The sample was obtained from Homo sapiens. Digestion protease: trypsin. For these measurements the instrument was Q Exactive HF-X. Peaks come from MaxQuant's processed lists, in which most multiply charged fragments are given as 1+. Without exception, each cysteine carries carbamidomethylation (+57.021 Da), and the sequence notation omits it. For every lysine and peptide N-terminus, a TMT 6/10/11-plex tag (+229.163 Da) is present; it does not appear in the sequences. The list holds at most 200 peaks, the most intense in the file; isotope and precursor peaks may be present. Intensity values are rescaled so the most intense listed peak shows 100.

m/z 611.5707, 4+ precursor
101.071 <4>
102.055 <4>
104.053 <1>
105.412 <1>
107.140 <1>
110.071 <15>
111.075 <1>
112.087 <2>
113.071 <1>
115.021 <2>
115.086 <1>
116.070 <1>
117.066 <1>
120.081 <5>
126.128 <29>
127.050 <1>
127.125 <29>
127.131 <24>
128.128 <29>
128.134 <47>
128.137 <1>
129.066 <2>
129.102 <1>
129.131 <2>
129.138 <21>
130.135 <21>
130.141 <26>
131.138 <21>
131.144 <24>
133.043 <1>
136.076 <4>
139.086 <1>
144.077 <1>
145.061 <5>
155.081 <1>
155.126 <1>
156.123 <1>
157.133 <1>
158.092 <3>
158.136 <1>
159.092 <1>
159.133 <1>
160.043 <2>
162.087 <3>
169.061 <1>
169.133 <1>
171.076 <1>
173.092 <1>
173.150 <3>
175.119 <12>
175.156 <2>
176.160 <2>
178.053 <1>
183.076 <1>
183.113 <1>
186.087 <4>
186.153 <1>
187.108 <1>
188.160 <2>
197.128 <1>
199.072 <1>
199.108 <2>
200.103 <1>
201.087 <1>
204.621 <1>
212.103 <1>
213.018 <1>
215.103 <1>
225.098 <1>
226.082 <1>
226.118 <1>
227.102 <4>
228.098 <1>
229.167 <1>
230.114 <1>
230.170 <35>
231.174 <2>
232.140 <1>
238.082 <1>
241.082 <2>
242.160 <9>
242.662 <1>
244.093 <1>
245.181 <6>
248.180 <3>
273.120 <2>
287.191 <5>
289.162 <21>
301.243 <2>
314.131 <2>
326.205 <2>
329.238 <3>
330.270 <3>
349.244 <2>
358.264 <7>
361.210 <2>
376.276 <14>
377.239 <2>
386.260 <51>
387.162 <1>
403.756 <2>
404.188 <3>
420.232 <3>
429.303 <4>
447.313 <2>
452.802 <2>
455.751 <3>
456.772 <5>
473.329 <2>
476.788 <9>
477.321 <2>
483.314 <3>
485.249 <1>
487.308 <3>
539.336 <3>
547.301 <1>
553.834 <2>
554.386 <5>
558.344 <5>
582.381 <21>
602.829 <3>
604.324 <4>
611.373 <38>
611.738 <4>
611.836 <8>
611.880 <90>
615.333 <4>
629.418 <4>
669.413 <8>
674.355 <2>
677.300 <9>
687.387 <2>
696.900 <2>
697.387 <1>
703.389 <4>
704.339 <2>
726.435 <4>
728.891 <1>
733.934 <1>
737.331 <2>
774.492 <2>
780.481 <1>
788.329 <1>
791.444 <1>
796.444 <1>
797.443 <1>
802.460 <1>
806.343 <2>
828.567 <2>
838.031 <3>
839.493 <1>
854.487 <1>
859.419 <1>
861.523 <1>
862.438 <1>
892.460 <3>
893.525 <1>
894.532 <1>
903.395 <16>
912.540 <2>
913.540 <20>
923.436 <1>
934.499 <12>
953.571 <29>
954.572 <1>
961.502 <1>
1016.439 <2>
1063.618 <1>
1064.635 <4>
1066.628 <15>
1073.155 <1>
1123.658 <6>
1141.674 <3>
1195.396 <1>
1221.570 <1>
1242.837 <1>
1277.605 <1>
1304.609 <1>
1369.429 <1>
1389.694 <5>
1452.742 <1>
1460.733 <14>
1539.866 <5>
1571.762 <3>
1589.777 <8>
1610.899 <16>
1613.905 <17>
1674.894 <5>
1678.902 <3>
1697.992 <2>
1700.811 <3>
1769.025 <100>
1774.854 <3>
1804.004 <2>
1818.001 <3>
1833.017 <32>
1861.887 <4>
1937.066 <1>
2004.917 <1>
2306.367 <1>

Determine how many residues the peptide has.
19 residues long.

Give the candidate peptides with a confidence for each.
{"GVPVSGQEAKEPESWDGGR": "99%"}

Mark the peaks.
175.119 y_1+, 232.140 y_2+, 289.162 y_3+, 404.188 y_4+, 677.300 y_6+, 806.343 y_7+, 903.395 y_8+, 1389.694 y_10+, 1460.733 y_11+, 1589.777 y_12+, 859.419 y_13++, 1774.854 y_14+, 1861.887 y_15+, 287.191 b_1+, 386.260 b_2+, 483.314 b_3+, 582.381 b_4+, 669.413 b_5+, 726.435 b_6+, 854.487 b_7+, 158.092 y_1-NH3+, 387.162 y_4-NH3+, 788.329 y_7-H2O+, 1571.762 y_12-H2O+, 1700.811 y_13-NH3+, 358.264 a_2+, 554.386 a_4+, 273.120 int SGQ, 558.344 int EAK, 687.387 int EAKE, 101.071 immonium Q, 102.055 immonium E, 112.087 immonium R-NH3, 159.092 immonium W, 230.170 cleaved tag, 126.128 reporter ion, 127.125 reporter ion, 127.131 reporter ion, 128.128 reporter ion, 128.134 reporter ion, 128.137 reporter ion, 129.131 reporter ion, 129.138 reporter ion, 130.135 reporter ion, 130.141 reporter ion, 131.138 reporter ion, 131.144 reporter ion, 231.174 cleaved tag isotope

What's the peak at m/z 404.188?
What appears at m/z 404.188 is y_4+, namely the last 4 residues (DGGR), charge 1+.

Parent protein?
Rho guanine nucleotide exchange factor 35 (ARHGEF35, A5YM69), residues 368 to 386; it is shared, with other genes numbering 1.